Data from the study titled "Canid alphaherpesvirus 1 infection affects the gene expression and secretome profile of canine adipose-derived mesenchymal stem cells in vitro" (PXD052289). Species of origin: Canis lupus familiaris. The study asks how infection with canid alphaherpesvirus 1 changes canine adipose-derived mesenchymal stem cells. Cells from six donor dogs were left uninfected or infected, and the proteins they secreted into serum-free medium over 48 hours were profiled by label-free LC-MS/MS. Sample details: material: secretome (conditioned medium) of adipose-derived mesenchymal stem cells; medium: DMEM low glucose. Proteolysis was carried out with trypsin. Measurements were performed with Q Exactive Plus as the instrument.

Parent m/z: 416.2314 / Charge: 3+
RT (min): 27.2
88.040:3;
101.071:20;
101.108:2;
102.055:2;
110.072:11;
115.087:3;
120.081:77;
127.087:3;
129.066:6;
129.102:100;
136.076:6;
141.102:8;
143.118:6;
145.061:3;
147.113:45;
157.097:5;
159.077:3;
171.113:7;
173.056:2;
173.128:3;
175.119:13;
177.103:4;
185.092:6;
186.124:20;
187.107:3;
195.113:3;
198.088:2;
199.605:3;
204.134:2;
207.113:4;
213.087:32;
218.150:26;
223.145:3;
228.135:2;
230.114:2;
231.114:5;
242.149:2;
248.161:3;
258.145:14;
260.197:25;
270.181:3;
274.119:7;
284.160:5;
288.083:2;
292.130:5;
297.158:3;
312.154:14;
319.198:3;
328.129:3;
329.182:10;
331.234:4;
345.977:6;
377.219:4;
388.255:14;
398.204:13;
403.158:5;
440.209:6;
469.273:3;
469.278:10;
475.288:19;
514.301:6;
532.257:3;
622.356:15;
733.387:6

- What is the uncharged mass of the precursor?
  Evaluating 3 × (m/z − 1.00728) gives 1245.672 Da.

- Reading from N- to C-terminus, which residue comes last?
  Lysine, K.

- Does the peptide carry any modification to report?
  No modifications to list.

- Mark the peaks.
  y(1) at 147.113, y(2) at 218.150, y(3) at 331.234, y(4) at 388.255, y(5) at 475.288, y(6) at 622.356, b(2) at 186.124, b(4) at 398.204, b(4)++ at 199.605, y(1)-H2O at 129.102, y(7)-NH3 at 733.387, internal GLA at 242.149, internal SGL at 258.145, internal FSG-H2O at 274.119, internal FSG at 292.130, internal PDV at 312.154, internal SGLA at 329.182, imm. D at 88.040, imm. Q at 101.071, imm. K at 101.108, imm. F at 120.081

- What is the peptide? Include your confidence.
  GKPDVQFSGLAK
Match confidence: very high, 99%
Next best: nothing close

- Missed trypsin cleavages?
  None were missed.

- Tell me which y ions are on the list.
  y1, y2, y3, y4, y5 and y6.

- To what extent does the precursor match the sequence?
  The calculated value is m/z 416.2312, and the resulting error is +0.5 ppm.